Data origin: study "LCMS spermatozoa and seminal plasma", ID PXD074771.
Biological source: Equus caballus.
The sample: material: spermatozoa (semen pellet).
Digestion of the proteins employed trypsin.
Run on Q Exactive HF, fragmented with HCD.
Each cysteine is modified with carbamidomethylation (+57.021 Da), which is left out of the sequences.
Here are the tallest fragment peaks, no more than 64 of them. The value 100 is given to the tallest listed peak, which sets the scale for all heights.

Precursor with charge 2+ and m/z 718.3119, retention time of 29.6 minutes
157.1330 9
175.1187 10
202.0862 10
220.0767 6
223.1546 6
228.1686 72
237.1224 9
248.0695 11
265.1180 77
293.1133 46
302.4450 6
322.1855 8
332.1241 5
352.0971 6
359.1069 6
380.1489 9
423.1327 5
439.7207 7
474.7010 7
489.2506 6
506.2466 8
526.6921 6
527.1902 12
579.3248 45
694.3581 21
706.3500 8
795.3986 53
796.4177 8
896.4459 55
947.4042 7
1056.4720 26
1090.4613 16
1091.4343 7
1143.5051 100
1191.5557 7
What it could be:
1) YESCTTDGSLFR: high, 99%
Mods: only the fixed ones; Monoisotopic mass: 1434.6085 Da; From protein: Fibronectin type-II domain-containing protein (A0A3Q2HEG1); Protein positions: 112-123; Observed mass: 1434.609 Da; Residues whose order the peaks leave open: Y1-E2, G8-L10
Peak labels:
y1 175.1187
y2 322.1855
y5 579.3248
y6 694.3581
y7 795.3986
y8 896.4459
y9 1056.4720
y10 1143.5051
b2 293.1133
b3 380.1489
y8-H2O++ 439.7207
a2 265.1180
SC-CO internal 220.0767
SC internal 248.0695